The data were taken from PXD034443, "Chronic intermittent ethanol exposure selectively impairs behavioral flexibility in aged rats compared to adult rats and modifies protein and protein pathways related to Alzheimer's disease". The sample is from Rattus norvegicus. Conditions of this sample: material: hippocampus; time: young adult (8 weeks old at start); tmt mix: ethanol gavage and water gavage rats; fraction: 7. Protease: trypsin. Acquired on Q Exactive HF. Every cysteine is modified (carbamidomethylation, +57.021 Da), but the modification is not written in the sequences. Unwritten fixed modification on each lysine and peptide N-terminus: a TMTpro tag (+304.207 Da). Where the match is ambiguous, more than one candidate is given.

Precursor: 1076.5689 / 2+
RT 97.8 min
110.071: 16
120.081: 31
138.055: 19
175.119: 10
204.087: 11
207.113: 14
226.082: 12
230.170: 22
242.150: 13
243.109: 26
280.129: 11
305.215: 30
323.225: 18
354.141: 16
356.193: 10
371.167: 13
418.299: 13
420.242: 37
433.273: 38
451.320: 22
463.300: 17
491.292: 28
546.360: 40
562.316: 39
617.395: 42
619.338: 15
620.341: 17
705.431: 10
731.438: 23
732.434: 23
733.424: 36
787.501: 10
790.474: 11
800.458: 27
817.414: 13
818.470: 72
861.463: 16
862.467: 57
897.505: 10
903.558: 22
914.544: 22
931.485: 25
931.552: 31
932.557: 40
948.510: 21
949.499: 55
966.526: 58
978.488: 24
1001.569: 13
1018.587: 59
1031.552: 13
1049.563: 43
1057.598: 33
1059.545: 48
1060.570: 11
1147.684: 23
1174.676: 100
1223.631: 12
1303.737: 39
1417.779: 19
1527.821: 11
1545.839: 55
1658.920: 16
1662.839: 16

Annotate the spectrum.
120.081,Imm-F
280.129,y2
305.215,tag ion
356.193,int(NQL)
371.167,int(QNQ)
433.273,b1
546.360,b2
617.395,b3
731.438,b4
790.474,a5
800.458,b5-H2O
818.470,b5
903.558,a6
931.552,b6
1001.569,b7-NH3
1018.587,b7
1057.598,b8-H2O
1174.676,b9
1527.821,b12-NH3

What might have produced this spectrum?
{"QLANSLSGVQNQLQSFN": 0.99}